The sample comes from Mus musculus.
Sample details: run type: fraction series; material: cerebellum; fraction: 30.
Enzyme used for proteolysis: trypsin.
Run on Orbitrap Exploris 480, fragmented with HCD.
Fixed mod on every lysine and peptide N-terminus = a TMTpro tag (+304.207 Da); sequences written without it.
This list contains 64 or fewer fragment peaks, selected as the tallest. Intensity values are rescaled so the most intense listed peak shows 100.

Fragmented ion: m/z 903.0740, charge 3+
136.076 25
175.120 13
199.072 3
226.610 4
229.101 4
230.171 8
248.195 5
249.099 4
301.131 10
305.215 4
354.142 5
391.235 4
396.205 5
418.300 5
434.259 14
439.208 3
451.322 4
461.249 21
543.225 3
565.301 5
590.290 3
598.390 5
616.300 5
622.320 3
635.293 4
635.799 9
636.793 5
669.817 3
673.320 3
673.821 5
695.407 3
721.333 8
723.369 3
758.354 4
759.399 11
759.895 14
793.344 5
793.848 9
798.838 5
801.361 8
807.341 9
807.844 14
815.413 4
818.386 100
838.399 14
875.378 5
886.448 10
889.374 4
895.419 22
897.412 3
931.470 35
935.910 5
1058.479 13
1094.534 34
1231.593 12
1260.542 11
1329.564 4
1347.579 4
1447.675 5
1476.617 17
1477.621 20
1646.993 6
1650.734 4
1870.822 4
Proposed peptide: EMGTDGYSDSEHYLPMEGQTR
Probability correct: 99%
Close rivals: none found
Mods: only the fixed ones; Formula: C107[13C]7H172N28[15N]2O42S2; Error: +5.1 ppm; Explained intensity: 72%; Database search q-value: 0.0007; Measured neutral mass: 2706.200 Da; Residues the ladder does not order: S8-D9, G18-T20
Interpreted peaks:
ion	m/z
Imm-Y	136.076
y1	175.120
internal PM	229.101
internal HY	301.131
whole tag	305.215
internal SEH	354.142
b1	434.259
y4	461.249
internal PMEGQ	543.225
b2	565.301
y5	590.290
y10²⁺	616.300
b3	622.320
y6	721.333
b4	723.369
y7-NH3	801.361
b12²⁺	807.341
b12²⁺ 13C	807.844
y7	818.386
b5	838.399
b6	895.419
y8	931.470
b7	1058.479
y9	1094.534
y10	1231.593
b9	1260.542
b10-H2O	1329.564
b10	1347.579
y12	1447.675
b11	1476.617
b11 13C	1477.621